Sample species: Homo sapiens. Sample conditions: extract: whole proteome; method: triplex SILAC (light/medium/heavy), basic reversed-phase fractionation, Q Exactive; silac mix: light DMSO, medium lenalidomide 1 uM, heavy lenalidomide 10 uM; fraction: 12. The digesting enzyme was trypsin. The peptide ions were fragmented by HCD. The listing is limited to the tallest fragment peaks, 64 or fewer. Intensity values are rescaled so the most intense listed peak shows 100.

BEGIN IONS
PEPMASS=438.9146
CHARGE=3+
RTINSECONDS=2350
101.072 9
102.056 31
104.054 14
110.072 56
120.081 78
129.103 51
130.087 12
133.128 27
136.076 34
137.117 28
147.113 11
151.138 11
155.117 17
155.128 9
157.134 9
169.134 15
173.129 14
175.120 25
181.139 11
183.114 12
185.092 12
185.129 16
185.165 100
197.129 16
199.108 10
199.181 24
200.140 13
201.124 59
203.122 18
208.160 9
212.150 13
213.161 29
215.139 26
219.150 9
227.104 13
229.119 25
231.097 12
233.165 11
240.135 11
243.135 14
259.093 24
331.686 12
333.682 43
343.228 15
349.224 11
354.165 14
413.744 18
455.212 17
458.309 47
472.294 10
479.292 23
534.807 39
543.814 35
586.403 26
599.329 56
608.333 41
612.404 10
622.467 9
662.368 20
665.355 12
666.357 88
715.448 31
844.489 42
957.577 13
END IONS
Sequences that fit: {"VEELEEKGLIR": "very high"}
Formula: C57H99N15O20; Theoretical neutral mass: 1313.7191 Da; Mass error: +2.2 ppm; Explained intensity: 33%; Observed mass: 1313.722 Da; Stretches of unproven order: G8-I10
Fragment annotation:
102.056 → imm E
175.120 → y1
201.124 → a2
229.119 → b2
349.224 → y6-H2O++
413.744 → y7-H2O++
458.309 → y4
479.292 → y8++
534.807 → y9-H2O++
543.814 → y9++
586.403 → y5
599.329 → y10-H2O++
608.333 → y10++
715.448 → y6
844.489 → y7
957.577 → y8